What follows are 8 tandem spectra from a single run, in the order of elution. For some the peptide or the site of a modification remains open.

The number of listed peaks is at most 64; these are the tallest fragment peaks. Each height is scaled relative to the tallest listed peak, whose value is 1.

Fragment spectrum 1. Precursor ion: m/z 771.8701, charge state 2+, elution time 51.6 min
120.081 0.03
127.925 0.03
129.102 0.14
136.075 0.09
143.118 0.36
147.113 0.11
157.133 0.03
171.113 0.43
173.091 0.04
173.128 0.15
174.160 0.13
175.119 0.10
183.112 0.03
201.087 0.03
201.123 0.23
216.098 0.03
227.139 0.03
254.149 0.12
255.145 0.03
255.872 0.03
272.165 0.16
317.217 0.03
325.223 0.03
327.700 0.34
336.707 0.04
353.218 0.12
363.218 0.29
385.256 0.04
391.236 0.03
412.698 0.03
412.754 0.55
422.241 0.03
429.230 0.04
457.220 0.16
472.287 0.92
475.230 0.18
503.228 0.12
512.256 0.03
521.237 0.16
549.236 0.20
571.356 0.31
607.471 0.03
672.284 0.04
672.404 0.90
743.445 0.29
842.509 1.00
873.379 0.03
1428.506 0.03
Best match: not identified

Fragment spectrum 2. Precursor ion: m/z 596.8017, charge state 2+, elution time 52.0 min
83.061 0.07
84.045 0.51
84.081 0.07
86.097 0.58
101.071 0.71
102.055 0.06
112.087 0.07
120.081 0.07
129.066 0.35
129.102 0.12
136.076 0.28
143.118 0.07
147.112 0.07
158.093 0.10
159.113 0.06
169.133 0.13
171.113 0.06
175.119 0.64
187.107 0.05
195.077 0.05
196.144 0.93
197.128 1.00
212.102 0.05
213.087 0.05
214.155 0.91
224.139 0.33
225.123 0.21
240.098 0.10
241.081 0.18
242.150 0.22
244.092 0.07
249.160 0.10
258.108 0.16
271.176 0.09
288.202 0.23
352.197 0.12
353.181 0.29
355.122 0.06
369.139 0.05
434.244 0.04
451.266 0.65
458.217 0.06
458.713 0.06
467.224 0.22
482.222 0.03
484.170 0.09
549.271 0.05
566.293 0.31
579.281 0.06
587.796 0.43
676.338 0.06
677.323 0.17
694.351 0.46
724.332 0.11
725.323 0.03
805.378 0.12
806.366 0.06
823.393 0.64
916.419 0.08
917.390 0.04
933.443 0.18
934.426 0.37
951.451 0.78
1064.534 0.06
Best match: QLEGAQDYIR
Estimated confidence: 99%
Fragment annotation: 175.119 y1 +R | 288.202 y2 +I | 451.266 y3 +Y | 566.293 y4 +D | 694.351 y5 +Q | 951.451 y8 +EGA | 1064.534 y9 +L | 242.150 b2 +QL | 158.093 y1-NH3 | 271.176 y2-NH3 | 434.244 y3-NH3 | 549.271 y4-NH3 | 676.338 y5-H2O | 677.323 y5-NH3 | 805.378 y7-NH3 | 933.443 y8-H2O | 934.426 y8-NH3 | 467.224 y8-H2O²⁺ | 224.139 b2-H2O | 225.123 b2-NH3 | 353.181 b3-H2O | 482.222 b5-NH3 | 101.071 a1 | 214.155 a2 | 587.796 p-H2O²⁺ | 129.066 int. GA | 240.098 int. EGA-H2O | 244.092 int. QD | 258.108 int. EGA | 84.045 imm(E-H2O) | 86.097 imm(L/I) | 102.055 imm(E) | 112.087 imm(R-NH3) | 136.076 imm(Y)

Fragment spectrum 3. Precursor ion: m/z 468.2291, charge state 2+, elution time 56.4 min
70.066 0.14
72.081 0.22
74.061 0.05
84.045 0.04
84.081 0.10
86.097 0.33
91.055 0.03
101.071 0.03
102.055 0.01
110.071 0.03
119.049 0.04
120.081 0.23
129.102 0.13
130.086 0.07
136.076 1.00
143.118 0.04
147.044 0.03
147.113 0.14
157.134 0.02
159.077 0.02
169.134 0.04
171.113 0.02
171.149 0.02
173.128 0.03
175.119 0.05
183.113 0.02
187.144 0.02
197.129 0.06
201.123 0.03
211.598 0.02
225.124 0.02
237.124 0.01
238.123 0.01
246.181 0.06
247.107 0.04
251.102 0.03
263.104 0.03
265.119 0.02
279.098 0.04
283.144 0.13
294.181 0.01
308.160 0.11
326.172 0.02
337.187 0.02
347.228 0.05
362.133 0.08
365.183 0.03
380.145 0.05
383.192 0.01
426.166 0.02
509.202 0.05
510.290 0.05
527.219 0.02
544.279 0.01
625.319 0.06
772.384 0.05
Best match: YFDYTVK
Estimated confidence: 95%
Fragment annotation: 147.113 y1 +K | 246.181 y2 +V | 347.228 y3 +T | 510.290 y4 +Y | 625.319 y5 +D | 772.384 y6 +F | 426.166 b3 +YFD | 129.102 y1-H2O | 130.086 y1-NH3 | 283.144 a2 | 173.128 int. TV-CO | 183.113 int. TV-H2O | 201.123 int. TV | 237.124 int. YT-CO | 247.107 int. YT-H2O | 251.102 int. DY-CO | 263.104 int. FD | 265.119 int. YT | 279.098 int. DY | 362.133 int. DYT-H2O | 380.145 int. DYT | 527.219 int. FDYT | 72.081 imm(V) | 74.061 imm(T) | 84.081 imm(K-NH3) | 120.081 imm(F) | 136.076 imm(Y)

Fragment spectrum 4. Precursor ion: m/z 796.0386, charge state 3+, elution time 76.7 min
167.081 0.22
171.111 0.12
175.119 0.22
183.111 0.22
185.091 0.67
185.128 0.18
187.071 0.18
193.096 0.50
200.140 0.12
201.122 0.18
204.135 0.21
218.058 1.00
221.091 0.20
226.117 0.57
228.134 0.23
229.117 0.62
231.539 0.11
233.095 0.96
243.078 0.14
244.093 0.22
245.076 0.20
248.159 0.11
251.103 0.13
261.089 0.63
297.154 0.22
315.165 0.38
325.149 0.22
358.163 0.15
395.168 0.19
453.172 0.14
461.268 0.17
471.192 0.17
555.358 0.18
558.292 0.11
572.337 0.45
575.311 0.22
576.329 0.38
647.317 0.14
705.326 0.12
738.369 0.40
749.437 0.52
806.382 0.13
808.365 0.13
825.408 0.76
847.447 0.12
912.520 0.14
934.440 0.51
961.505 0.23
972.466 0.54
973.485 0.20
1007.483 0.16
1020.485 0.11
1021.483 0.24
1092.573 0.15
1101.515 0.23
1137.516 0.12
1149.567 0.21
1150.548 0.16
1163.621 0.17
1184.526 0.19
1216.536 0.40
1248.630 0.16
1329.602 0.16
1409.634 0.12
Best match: GYEGIGTDIAPQYSGADDGTAVTK
Estimated confidence: 90%
Fragment annotation: 248.159 y2 +TK | 576.329 y6 | 806.382 y8 +DD | 934.440 y10 +GA | 1021.483 y11 +S | 1184.526 y12 +Y | 1409.634 y14 +PQ | 705.326 y14²⁺ | 221.091 b2 +GY | 201.122 y4-NH3²⁺ | 193.096 a2

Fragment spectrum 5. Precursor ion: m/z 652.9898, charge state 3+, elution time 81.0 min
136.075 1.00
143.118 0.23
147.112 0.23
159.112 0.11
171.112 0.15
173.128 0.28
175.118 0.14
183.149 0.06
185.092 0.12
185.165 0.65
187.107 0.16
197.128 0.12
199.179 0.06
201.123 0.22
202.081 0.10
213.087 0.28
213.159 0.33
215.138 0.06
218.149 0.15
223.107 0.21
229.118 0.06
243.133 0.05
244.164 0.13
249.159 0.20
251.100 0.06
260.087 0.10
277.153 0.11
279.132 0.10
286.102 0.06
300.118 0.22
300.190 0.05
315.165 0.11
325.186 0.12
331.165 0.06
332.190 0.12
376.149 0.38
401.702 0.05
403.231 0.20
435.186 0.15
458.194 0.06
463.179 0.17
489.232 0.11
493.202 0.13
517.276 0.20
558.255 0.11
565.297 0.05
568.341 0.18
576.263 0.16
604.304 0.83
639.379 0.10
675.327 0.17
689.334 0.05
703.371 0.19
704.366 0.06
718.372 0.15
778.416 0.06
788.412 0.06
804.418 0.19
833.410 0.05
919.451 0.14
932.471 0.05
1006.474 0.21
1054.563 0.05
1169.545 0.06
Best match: no peptide assigned

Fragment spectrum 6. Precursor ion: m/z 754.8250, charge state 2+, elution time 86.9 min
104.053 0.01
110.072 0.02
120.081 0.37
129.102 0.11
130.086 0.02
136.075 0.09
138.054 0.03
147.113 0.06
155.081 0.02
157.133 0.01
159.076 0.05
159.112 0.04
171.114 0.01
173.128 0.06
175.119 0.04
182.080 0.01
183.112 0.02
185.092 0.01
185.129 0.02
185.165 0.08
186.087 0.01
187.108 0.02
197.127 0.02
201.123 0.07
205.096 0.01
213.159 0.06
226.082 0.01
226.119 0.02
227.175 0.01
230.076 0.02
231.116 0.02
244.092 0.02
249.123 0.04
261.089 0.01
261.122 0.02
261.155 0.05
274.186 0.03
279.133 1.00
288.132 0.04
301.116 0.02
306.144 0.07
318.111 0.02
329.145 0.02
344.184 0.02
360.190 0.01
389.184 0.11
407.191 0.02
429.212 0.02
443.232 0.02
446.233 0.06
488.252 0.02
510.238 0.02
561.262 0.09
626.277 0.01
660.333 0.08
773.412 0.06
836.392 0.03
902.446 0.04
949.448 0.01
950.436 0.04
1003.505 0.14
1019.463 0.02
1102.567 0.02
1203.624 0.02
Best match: no confident match

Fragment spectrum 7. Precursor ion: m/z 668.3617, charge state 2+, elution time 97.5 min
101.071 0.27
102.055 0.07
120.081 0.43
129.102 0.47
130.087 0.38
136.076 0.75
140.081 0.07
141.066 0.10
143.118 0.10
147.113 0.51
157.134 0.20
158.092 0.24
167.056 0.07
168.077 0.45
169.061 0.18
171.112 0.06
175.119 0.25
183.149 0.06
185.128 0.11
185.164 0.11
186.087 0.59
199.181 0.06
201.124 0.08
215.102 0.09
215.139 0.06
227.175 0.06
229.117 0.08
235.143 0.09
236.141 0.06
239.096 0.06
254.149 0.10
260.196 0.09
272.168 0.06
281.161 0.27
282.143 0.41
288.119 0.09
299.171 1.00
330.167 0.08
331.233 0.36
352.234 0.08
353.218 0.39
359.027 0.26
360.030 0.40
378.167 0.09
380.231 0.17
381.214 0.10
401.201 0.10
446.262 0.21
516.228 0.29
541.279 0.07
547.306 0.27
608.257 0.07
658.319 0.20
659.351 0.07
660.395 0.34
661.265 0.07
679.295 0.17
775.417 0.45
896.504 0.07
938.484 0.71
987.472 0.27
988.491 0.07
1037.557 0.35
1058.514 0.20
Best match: unknown

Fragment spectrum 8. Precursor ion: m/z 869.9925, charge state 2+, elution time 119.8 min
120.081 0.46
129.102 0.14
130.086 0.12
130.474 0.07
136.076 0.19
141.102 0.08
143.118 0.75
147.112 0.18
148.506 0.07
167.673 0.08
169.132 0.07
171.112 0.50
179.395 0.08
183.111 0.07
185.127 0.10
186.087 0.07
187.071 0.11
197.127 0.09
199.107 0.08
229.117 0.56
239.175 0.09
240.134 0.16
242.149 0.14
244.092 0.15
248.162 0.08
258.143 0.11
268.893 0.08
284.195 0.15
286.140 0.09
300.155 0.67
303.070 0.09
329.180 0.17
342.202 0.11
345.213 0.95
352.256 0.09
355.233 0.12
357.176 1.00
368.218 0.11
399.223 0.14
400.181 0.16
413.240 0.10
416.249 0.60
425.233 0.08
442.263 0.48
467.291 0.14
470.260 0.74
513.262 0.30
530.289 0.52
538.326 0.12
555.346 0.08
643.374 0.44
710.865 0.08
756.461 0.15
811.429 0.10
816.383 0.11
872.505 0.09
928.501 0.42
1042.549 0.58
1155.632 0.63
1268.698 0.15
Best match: unknown

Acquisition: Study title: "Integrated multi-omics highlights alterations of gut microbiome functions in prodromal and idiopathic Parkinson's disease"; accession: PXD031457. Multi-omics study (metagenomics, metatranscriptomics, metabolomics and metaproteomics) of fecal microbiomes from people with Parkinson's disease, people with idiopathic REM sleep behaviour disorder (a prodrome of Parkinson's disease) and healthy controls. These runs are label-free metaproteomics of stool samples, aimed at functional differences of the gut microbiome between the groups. Sample details: organism: human gut metagenome; material: feces. The proteins had been digested by trypsin. Measured on Q Exactive HF.